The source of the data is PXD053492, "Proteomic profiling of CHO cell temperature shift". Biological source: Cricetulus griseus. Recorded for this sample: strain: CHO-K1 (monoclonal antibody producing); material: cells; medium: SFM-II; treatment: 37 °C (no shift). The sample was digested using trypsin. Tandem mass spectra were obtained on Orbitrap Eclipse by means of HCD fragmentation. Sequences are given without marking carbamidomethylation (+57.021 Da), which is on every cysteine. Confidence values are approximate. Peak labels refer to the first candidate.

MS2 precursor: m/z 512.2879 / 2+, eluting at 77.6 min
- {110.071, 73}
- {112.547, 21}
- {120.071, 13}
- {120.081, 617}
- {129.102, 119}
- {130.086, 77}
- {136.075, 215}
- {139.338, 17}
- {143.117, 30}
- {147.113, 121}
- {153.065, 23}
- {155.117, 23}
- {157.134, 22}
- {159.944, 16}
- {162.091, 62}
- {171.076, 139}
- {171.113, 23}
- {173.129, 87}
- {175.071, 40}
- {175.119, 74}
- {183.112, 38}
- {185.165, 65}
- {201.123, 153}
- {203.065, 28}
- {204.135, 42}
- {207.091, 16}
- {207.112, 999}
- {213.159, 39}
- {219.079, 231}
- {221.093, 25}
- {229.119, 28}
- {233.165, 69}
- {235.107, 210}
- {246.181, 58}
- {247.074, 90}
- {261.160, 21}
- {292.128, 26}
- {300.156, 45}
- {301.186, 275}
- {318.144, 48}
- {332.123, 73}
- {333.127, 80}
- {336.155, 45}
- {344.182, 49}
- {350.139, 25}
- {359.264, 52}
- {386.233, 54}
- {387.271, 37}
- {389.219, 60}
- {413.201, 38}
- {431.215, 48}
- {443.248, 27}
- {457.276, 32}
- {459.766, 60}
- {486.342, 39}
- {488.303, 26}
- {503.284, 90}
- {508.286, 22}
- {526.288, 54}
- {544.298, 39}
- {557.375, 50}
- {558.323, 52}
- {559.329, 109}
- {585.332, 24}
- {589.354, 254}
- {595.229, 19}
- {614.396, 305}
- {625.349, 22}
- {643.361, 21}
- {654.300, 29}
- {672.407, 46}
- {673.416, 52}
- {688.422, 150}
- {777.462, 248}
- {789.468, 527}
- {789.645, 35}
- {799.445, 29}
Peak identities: y1 +K = 147.113; y2 +V = 246.181; y3 +L = 359.264; y4 +E = 488.303; y5 +T = 589.354; y6 +V = 688.422; y7 +T = 789.468; b2 +SF = 235.107; b3 +T = 336.155; y1-H2O = 129.102; y1-NH3 = 130.086; y7-H2O 2+ = 386.233; y8-H2O 2+ = 459.766; b3-H2O = 318.144; a2 = 207.112; prec-H2O 2+ = 503.284; int(TV-CO) = 173.129; int(TV-H2O) = 183.112; int(LV-CO) = 185.165; int(TV) = 201.123; int(LV) = 213.159; int(TEL) = 344.182; int(TVTE) = 431.215; int(VTEL) = 443.248; immonium F = 120.081
Likeliest peptide: SFTVTELVK
Confidence: confident
PTMs: none
Chemical formula: C47H78N10O15
Error: -3.5 ppm
Intensity explained: 55%
Cleavages seen: 7 of 8
Species: Cricetulus griseus
Precursor neutral mass: 1022.561 Da